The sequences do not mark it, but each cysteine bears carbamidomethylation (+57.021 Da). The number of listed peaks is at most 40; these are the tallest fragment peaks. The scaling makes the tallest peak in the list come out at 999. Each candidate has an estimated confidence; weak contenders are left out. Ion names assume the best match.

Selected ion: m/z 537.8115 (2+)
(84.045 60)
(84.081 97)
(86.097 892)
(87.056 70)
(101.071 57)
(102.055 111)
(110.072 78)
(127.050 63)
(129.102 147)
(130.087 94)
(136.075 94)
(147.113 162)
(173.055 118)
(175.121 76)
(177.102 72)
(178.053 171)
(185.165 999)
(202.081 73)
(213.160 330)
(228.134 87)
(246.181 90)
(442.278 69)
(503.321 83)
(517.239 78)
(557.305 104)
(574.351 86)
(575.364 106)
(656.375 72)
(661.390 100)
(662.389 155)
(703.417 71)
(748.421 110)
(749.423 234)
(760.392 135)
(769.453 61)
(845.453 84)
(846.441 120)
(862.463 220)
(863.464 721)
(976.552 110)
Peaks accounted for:
147.113	y1 +K
246.181	y2 +V
503.321	y5 +GSL
574.351	y6 +A
661.390	y7 +S
748.421	y8 +S
862.463	y9 +N
213.160	b2 +VL
129.102	y1-H2O
130.087	y1-NH3
185.165	a2
202.081	int(NS)
228.134	int(LN)
84.081	K-NH3 immonium
86.097	L/I immonium
87.056	N immonium
Best candidate: VLNSSAGSLVK 99%
Modified residues: none
Formula: C46H83N13O16
Calculated monoisotopic mass: 1073.6081 Da
Explained intensity: 55%
Bond coverage: 7 of 10
Species: Amycolatopsis mediterranei
Measured neutral mass: 1073.608 Da
Stretches of unproven order: V1-L2, G7-L9

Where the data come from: Material from Amycolatopsis mediterranei S699 was analysed. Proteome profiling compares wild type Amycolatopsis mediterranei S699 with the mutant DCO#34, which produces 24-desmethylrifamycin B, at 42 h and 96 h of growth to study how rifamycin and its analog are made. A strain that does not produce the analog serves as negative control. The digesting enzyme was trypsin. The mass spectrometer used for acquisition was Q Exactive.